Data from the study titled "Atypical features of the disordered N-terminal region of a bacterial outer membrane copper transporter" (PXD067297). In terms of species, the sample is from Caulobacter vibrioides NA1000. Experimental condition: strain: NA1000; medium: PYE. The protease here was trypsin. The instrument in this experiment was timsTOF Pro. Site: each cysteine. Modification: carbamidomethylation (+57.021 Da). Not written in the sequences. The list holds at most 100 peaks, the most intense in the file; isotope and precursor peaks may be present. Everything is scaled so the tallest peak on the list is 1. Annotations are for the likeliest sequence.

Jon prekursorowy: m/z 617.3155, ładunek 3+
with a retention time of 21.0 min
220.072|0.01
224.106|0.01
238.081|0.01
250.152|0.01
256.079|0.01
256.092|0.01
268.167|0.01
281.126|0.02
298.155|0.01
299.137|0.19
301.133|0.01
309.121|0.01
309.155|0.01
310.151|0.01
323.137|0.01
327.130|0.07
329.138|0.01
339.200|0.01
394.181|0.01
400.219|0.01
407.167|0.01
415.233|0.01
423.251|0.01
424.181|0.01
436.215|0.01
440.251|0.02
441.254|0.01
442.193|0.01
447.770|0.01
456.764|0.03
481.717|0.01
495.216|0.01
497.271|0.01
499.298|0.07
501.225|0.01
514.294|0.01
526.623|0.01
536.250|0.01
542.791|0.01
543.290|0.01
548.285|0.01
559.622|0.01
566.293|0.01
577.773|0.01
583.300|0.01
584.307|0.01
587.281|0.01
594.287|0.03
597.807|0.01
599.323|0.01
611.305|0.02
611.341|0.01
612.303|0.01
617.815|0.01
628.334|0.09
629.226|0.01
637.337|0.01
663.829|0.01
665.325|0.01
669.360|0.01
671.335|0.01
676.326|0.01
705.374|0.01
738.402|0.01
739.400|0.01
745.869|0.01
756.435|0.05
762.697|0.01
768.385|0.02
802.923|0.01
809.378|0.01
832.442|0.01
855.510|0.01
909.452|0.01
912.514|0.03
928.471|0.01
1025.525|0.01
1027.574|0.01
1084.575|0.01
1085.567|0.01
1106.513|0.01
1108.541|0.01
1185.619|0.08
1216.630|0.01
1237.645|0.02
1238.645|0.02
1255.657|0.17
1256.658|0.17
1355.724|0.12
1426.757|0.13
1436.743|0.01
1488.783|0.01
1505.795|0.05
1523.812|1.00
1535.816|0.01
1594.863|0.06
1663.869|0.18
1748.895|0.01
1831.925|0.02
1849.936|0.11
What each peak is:
m/z 499.298: y4
m/z 250.152: y4++
m/z 628.334: y5 +E
m/z 756.435: y6 +K
m/z 855.510: y7 +V
m/z 912.514: y8 +G
m/z 456.764: y8++
m/z 1084.575: y10 +GD
m/z 542.791: y10++
m/z 1185.619: y11 +T
m/z 1355.724: y13 +VA
m/z 1426.757: y14 +A
m/z 1523.812: y15 +P
m/z 1594.863: y16 +A
m/z 1663.869: y17 +S[Dehydrated]
m/z 832.442: y17++
m/z 256.092: b3 +GES[Dehydrated]
m/z 327.130: b4 +A
m/z 424.181: b5 +P
m/z 495.216: b6 +A
m/z 594.287: b7 +V
m/z 665.325: b8 +A
m/z 676.326: b15++
m/z 669.360: y13-H2O++
m/z 705.374: y14-NH3++
m/z 1505.795: y15-H2O
m/z 238.081: b3-H2O
m/z 309.121: b4-H2O
m/z 299.137: a4
m/z 566.293: a7
m/z 611.305: precursor-H2O+++
m/z 1849.936: precursor
m/z 309.155: int(S[Dehydrated]APA)
m/z 339.200: int(APAV)
m/z 400.219: int(DGVK)
m/z 440.251: int(PAVAT)
m/z 497.271: int(PAVATG)
m/z 543.290: y10++ isotope
Leading candidate: GES[Dehydrated]APAVATGDGVKEPLNR
Est. probability: 0.60
Also possible: GE[Dehydrated]SAPAVATGDGVKEPLNR [0.25]
Protein match: Outer membrane protein (CCNA_03609, A0A0H3CCM9)
Location: 375-393
Taxon: Caulobacter vibrioides
Measured neutral mass: 1848.925 Da